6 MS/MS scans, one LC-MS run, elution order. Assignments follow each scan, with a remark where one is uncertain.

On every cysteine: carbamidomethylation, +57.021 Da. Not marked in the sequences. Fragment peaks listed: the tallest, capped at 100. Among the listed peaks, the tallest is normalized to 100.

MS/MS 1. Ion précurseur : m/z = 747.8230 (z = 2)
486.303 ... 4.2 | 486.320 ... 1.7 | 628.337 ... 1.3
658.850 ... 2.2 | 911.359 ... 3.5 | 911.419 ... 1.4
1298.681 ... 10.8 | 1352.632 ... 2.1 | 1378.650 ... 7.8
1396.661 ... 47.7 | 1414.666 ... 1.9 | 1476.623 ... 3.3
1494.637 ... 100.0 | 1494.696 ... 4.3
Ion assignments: 486.303 y4, 911.359 b9-H3PO4, 1494.637 precursor
Sequence: RS[Phospho]ATSTSAS[Phospho]PTLR - 0.15; RSATS[Phospho]TSAS[Phospho]PTLR - 0.10; RSATSTS[Phospho]AS[Phospho]PTLR - 0.10; RSAT[Phospho]STSAS[Phospho]PTLR - 0.05
The site of the modification is ambiguous.

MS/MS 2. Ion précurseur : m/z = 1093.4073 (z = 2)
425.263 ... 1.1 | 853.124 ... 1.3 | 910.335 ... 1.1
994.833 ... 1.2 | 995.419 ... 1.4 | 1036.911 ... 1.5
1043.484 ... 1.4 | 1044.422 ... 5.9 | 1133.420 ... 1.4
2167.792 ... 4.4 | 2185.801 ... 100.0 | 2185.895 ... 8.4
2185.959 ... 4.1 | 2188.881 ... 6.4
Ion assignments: 425.263 y3 +LHR, 1133.420 b10, 1044.422 precursor-H3PO4 2+, 2185.801 precursor
Sequence: HQQDS[Phospho]DLSAACS[Phospho]DADLHR - 0.35; HQQDSDLS[Phospho]AACS[Phospho]DADLHR - 0.20
The site of the modification is ambiguous.

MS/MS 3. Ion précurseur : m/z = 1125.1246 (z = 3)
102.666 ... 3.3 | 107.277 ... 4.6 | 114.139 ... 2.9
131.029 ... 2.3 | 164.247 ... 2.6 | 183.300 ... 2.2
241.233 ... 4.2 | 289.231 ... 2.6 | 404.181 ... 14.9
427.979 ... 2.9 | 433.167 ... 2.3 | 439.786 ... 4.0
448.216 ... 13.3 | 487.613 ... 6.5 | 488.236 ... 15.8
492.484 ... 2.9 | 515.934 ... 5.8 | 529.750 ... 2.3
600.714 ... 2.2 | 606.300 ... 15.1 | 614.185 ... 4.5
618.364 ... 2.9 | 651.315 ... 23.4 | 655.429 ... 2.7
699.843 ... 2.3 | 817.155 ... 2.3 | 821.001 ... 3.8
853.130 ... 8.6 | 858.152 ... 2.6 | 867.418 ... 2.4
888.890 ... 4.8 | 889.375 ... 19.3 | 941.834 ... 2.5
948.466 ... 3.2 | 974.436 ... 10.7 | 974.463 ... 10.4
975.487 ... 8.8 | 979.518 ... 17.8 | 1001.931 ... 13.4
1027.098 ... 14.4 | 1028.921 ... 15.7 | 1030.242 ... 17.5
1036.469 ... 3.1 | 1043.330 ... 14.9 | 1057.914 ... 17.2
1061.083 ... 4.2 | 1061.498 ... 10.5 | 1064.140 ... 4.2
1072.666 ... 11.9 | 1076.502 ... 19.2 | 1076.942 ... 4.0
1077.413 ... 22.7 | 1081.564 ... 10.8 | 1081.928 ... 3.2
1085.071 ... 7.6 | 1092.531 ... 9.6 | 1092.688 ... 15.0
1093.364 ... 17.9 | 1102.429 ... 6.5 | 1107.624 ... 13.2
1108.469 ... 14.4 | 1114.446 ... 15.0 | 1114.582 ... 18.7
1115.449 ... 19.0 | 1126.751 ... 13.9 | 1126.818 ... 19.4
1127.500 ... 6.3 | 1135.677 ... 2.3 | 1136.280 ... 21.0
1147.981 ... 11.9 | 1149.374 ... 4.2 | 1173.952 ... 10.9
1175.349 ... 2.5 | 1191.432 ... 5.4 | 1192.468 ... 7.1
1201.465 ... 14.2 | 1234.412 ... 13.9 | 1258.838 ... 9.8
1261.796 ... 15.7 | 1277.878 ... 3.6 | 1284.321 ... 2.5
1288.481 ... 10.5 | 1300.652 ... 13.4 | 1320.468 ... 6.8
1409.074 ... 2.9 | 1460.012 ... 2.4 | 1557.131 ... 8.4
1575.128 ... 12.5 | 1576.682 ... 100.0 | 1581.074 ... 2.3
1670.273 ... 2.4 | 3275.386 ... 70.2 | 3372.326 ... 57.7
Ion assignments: 448.216 y4, 606.300 y6 +SA, 974.463 y10, 1061.498 y11 +S, 1576.682 y16, 888.890 y18 2+ +AE, 1001.931 y20 2+ +PE
Sequence: QPGSTAQY[Phospho]DAGAGSPEAEPTDSDSPPSSSADASR - 0.40; QPGS[Phospho]TAQYDAGAGSPEAEPTDSDSPPSSSADASR - 0.10; QPGST[Phospho]AQYDAGAGSPEAEPTDSDSPPSSSADASR - 0.10
The site of the modification is ambiguous.

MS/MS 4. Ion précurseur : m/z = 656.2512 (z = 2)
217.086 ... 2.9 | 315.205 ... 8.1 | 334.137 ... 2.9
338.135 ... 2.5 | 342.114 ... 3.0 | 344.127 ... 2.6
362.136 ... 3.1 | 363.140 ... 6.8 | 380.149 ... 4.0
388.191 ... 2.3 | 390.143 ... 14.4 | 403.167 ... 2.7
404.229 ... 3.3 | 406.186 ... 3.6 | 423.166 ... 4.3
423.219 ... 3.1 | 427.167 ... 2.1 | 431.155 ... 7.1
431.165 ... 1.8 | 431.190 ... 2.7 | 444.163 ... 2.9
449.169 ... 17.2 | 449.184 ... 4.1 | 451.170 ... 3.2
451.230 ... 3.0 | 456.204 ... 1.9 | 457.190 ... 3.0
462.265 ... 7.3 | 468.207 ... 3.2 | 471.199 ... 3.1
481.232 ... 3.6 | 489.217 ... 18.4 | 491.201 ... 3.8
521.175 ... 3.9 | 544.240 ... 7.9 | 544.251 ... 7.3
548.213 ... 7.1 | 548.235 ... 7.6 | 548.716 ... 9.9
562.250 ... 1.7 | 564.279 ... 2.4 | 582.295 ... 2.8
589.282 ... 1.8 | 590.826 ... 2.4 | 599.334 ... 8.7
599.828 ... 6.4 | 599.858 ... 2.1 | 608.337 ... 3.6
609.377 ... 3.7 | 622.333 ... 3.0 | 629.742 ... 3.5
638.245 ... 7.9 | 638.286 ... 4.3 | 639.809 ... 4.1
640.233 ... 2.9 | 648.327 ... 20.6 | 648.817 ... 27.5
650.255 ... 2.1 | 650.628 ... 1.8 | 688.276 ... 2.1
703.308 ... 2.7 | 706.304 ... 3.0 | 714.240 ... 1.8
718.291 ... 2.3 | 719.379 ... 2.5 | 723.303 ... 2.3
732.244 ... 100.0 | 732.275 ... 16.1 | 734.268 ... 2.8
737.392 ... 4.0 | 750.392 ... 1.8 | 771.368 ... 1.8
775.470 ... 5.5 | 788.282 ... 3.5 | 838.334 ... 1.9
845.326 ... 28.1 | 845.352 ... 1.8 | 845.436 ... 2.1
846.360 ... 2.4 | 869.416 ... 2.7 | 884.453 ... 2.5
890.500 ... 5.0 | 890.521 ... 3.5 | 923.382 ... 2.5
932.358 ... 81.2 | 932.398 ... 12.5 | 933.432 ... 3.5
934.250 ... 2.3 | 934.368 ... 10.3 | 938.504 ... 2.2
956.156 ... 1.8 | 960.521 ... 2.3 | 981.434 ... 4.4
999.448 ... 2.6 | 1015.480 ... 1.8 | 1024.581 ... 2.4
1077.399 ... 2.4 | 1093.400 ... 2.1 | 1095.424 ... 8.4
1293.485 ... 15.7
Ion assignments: 390.143 y2 +Y[Phospho]K, 489.217 y3 +V, 732.244 y4 +Y[Phospho], 845.326 y5 +I, 423.166 y5 2+, 932.358 y6 +S, 1095.424 y7 +Y, 548.213 y7 2+, 217.086 b2 +ES, 380.149 b3 +Y, 471.199 y3-H2O, 1077.399 y7-H2O, 362.136 b3-H2O, 449.169 b4-H2O, 562.250 b5-H2O, 338.135 int SYS
Sequence: ESYSIY[Phospho]VY[Phospho]K - 0.99
Calculated mass: 1310.4873 Da; Explained intensity: 44%; Backbone bonds with an ion: 6 of 8; Order not shown by the fragments: E1-S2, Y8-K9

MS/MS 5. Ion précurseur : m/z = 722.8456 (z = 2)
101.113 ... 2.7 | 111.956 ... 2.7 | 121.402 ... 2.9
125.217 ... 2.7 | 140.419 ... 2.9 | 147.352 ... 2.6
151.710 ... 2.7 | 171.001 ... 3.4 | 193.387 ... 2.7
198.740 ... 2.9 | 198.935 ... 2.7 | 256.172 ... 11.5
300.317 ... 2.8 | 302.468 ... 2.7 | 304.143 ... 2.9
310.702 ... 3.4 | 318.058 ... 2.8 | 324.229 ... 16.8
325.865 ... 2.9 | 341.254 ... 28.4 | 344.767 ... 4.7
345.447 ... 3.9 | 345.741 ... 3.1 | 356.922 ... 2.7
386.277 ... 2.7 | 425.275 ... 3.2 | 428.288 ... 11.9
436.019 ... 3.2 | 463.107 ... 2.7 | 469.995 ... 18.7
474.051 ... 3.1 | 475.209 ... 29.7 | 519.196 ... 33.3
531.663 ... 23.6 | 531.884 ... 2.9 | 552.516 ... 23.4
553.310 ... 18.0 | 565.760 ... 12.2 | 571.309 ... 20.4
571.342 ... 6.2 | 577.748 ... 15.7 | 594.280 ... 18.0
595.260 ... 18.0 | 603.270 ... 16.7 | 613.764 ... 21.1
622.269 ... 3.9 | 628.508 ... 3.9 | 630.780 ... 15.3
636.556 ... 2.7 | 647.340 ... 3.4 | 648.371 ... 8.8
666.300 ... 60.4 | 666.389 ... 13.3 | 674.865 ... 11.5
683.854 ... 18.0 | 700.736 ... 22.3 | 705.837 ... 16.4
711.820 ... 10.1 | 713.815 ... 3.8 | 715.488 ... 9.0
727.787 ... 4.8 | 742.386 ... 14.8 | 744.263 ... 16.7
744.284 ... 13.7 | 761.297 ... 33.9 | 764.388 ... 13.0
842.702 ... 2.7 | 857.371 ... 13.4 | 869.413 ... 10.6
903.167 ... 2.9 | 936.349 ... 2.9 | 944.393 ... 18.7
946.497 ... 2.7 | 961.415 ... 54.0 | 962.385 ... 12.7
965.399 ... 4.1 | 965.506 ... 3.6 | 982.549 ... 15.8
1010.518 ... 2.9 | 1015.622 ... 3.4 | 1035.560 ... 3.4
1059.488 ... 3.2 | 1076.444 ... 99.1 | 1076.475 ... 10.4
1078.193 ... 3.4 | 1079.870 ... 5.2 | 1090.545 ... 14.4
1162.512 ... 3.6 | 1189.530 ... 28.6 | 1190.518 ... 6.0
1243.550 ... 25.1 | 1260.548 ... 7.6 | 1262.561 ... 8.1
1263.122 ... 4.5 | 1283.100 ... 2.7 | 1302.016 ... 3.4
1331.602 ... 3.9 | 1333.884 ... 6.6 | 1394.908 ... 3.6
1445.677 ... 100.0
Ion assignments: 519.196 y3 +Y[Phospho]TR, 761.297 y5 +NQ, 961.415 y7 +SL, 1076.444 y8 +D, 1189.530 y9 +I, 595.260 y9 2+, 1260.548 y10 +A, 630.780 y10 2+, 1331.602 y11 +A, 666.300 y11 2+, 571.309 b6, 744.263 y5-NH3, 857.371 y6-NH3, 944.393 y7-NH3, 1243.550 y10-NH3, 622.269 y10-NH3 2+, 666.389 b7-H2O
Sequence: IAAIDSLNQY[Phospho]TR - 0.99
Calculated mass: 1443.6759 Da; Explained intensity: 38%; Backbone bonds with an ion: 8 of 11; Taxon: Homo sapiens; Order not shown by the fragments: N8-Q9, Y10-R12

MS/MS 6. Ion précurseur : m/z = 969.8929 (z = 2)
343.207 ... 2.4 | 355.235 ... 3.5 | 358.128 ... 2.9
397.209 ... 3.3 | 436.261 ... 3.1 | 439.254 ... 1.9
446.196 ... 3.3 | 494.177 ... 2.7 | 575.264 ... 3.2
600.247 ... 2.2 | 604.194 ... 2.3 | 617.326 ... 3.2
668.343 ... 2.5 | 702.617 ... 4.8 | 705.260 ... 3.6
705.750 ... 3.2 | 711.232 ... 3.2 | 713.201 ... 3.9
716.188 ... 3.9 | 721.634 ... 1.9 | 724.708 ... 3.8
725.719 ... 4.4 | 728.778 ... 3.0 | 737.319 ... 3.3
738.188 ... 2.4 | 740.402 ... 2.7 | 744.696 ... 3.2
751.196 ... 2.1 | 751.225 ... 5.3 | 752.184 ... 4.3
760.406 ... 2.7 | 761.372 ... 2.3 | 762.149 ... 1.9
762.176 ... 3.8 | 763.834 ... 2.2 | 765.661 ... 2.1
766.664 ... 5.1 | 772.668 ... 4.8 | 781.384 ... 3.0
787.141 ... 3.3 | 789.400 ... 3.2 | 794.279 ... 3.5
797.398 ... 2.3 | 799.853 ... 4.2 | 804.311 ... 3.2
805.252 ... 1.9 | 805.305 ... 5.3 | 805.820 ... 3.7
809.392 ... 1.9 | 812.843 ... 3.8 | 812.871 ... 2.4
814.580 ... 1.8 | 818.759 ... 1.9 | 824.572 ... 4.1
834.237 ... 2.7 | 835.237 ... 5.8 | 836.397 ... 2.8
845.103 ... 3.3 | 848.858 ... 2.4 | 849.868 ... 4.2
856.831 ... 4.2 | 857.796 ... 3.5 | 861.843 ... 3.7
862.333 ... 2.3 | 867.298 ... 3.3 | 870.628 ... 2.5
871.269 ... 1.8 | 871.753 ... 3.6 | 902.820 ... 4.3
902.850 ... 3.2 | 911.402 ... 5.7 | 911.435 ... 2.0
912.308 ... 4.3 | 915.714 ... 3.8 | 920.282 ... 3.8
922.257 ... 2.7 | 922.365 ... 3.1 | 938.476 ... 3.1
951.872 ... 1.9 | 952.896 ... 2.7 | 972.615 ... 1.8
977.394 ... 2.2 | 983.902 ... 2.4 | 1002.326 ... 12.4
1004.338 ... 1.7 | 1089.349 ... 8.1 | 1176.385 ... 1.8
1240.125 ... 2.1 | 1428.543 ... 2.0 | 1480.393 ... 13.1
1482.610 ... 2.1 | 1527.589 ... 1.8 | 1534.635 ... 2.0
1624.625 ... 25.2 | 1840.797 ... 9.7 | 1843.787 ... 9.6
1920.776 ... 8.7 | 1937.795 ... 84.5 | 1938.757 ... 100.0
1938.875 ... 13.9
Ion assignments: 834.237 y6, 1002.326 y8 +PA, 1089.349 y9 +S, 1176.385 y10 +S, 355.235 b3 +LLQ, 439.254 b4-NH3, 1938.757 precursor
Sequence: LLQTCFSSPADDS[Phospho]M[Oxidation]DR - 0.90
Calculated mass: 1937.7536 Da; Explained intensity: 23%; Backbone bonds with an ion: 5 of 15; Taxon: Homo sapiens; Order not shown by the fragments: L1-Q3, T4-F6, P9-A10, D11-R16

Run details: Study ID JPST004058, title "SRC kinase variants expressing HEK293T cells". Species: Homo sapiens. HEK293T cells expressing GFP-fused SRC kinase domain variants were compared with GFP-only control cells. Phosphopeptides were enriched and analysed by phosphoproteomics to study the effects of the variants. Lysate digested with EasyPep Mini kit; phosphopeptides enriched with High-Select TiO2 kit; LC-MS/MS. The sample: strain: HEK293T; material: cell lysate; extract: TiO2 phosphopeptide enrichment. The digesting enzyme was trypsin.